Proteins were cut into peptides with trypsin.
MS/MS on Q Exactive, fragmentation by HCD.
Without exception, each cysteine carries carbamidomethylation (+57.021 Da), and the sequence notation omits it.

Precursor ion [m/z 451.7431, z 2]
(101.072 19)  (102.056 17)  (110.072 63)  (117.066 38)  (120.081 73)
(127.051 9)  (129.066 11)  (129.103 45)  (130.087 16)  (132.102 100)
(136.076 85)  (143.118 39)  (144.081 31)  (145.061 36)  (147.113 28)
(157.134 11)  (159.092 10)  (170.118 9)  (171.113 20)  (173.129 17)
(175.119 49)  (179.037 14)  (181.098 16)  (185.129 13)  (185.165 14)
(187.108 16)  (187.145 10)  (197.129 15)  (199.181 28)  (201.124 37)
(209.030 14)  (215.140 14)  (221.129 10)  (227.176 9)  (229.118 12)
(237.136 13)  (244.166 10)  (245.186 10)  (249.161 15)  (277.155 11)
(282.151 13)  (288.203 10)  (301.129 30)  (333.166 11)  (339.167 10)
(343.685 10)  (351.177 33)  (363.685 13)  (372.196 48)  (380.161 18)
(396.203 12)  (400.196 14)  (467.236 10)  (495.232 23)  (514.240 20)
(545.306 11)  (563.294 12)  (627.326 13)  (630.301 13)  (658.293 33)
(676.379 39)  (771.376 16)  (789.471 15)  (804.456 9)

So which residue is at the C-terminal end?
Leucine or isoleucine, i.e. L/I.

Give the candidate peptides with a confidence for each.
GSNVHYLL
Reliability: fairly confident
Next best: nothing close

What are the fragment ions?
imm(H) at 110.072, a2 at 117.066, b2-H2O at 127.051, y1 at 132.102, imm(Y) at 136.076, b2 at 145.061, y2-H2O at 227.176, y2 at 245.186, int NVH at 351.177, int VHY at 400.196, a5 at 467.236, b5 at 495.232, int NVHY at 514.240, y4 at 545.306, a6 at 630.301, b6 at 658.293, b7 at 771.376